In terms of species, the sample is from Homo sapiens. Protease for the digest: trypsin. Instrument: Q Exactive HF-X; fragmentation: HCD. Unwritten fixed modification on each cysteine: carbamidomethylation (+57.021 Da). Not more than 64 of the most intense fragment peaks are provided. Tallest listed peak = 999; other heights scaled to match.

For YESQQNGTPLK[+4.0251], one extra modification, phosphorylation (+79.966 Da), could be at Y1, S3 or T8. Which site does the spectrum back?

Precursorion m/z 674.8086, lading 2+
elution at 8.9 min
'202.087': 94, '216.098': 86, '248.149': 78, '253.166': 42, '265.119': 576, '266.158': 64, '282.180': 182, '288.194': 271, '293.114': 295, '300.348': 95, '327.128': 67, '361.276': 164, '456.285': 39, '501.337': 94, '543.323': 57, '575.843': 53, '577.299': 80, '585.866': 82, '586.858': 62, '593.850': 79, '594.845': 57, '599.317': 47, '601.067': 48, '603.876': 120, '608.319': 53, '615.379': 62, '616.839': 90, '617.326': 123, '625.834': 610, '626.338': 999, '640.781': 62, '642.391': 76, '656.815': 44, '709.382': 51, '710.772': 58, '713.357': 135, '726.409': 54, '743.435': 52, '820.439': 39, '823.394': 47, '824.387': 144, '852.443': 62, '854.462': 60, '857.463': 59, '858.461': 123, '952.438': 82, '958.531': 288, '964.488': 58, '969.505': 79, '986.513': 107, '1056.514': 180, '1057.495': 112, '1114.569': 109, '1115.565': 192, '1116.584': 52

There is a fit between y5+ at 599.317 and y6+ at 713.357 and T8, and none between y5+ at 599.317 and y6+ at 713.357 and S3. The evidence from b2+ at 293.114, y6+ at 713.357 and y9+ at 1056.514 fits T8 and not Y1. It sits on T8: YESQQNGT[+79.9663]PLK[+4.0251].

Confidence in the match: 99%
Peaks accounted for: 361.276 y3+, 599.317 y5+, 713.357 y6+, 1056.514 y9+, 293.114 b2+, 501.337 y5-H3PO4+, 615.379 y6-H3PO4+, 743.435 y7-H3PO4+, 823.394 y7-H2O+, 824.387 y7-NH3+, 952.438 y8-NH3+, 958.531 y9-H3PO4+, 265.119 a2+